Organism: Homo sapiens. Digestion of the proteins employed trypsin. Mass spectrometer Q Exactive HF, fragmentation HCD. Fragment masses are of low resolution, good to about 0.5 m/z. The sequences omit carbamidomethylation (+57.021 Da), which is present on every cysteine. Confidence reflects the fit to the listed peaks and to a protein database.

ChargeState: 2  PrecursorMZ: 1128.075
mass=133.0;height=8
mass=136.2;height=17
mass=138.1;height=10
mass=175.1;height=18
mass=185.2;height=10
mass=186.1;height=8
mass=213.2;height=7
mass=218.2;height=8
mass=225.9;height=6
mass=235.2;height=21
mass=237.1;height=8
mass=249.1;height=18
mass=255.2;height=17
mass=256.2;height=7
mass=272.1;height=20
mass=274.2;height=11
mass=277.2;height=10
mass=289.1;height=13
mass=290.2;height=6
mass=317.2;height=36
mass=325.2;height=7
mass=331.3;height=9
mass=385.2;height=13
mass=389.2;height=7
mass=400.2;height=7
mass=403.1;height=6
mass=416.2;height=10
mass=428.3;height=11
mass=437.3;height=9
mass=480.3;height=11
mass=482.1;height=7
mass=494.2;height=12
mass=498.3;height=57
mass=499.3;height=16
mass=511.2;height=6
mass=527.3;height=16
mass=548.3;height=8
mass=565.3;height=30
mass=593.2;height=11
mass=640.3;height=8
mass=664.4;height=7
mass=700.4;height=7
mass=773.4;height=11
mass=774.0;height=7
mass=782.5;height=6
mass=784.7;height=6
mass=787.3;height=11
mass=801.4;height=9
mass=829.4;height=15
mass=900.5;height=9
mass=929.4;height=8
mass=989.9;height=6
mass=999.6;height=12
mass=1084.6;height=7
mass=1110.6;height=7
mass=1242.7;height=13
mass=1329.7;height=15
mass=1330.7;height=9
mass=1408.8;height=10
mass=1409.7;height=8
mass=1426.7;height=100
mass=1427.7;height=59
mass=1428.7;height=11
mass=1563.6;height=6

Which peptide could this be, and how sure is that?
YICGVVHPSNEVLSSDILPR, 99%

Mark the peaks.
175.1: y(1) +R; 272.1: y(2) +P; 385.2: y(3) +L; 498.3: y(4) +I; 700.4: y(6) +SD; 787.3: y(7) +S; 900.5: y(8) +L; 999.6: y(9) +V; 1242.7: y(11) +NE; 1329.7: y(12) +S; 1426.7: y(13) +P; 782.5: y(14)^2 +H; 989.9: y(18)^2; 277.2: b(2) +YI; 437.3: b(3) +C; 494.2: b(4) +G; 593.2: b(5) +V; 829.4: b(7) +VH; 255.2: y(2)-17; 480.3: y(4)-18; 1110.6: y(10)-18; 1408.8: y(13)-18; 773.4: y(14)-18^2; 249.1: a(2); 664.4: a(6); 801.4: a(7); 565.3: a(5) or y(10)^2; 499.3: y(4)+i; 1330.7: y(12)+i; 1427.7: y(13)+i

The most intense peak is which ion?
The signal at m/z 1426.7 is annotated y(13): the last 13 residues (PSNEVLSSDILPR), charge 1+.

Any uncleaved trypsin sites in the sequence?
Zero missed sites.

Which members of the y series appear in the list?
y1, y2, y3, y4, y6, y7, y8, y9, y11, y12, y13, y14 and y18.